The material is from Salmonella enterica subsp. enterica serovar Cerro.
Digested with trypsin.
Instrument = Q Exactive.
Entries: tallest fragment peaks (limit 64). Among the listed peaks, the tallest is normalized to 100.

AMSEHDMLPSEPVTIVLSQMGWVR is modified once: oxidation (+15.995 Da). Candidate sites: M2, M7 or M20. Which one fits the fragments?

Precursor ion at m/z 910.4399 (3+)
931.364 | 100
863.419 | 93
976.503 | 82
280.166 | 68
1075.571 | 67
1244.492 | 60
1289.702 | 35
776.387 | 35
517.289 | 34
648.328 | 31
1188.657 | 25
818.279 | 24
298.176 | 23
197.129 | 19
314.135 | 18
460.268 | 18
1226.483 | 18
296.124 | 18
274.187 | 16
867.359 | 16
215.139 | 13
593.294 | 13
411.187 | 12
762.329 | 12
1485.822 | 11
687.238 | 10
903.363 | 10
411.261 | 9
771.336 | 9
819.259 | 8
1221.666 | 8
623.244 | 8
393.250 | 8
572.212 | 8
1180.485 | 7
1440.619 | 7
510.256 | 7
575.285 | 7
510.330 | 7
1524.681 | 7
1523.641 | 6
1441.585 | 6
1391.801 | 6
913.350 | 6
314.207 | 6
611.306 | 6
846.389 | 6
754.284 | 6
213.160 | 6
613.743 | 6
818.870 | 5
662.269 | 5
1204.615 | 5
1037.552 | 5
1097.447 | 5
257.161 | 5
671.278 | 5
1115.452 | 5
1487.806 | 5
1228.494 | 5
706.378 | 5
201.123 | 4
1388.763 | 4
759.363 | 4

Placement on M2 fits b5 at 572.212 and b6 at 687.238; placement on M7 does not. ion(s): y7 at 863.419, b8 at 931.364 and y8 at 976.503 | fits: M2 | does not fit: M20. The peptide is AM(ox)SEHDMLPSEPVTIVLSQMGWVR; the site is M2.

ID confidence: 98%
Ions assigned: 197.129 [int. PV], 201.123 [int. VT], 213.160 [int. IV], 215.139 [int. TI], 257.161 [y2-NH3], 274.187 [y2], 280.166 [int. LPS-H2O], 296.124 [int. PSE-H2O], 298.176 [int. LPS], 314.135 [int. PSE], 314.207 [int. VTI], 411.187 [int. PSEP], 411.261 [int. PVTI], 460.268 [y3], 510.256 [int. PSEPV], 510.330 [int. PVTIV], 517.289 [y4], 572.212 [b5], 611.306 [int. PSEPVT], 613.743 [b11-H2O++], 623.244 [b6-CH4SO], 648.328 [y5], 662.269 [b12-H2O++], 671.278 [b12++], 687.238 [b6], 754.284 [b7-CH4SO], 759.363 [y6-NH3], 762.329 [b14-H2O++], 771.336 [b14++], 776.387 [y6], 818.279 [b7], 818.870 [b15-H2O++], 846.389 [y7-NH3], 863.419 [y7], 913.350 [b8-H2O], 931.364 [b8], 976.503 [y8], 1075.571 [y9], 1097.447 [b10-H2O], 1115.452 [b10], 1188.657 [y10], 1226.483 [b11-H2O], 1244.492 [b11], 1289.702 [y11], 1388.763 [y12], 1440.619 [b13], 1485.822 [y13], 1523.641 [b14-H2O]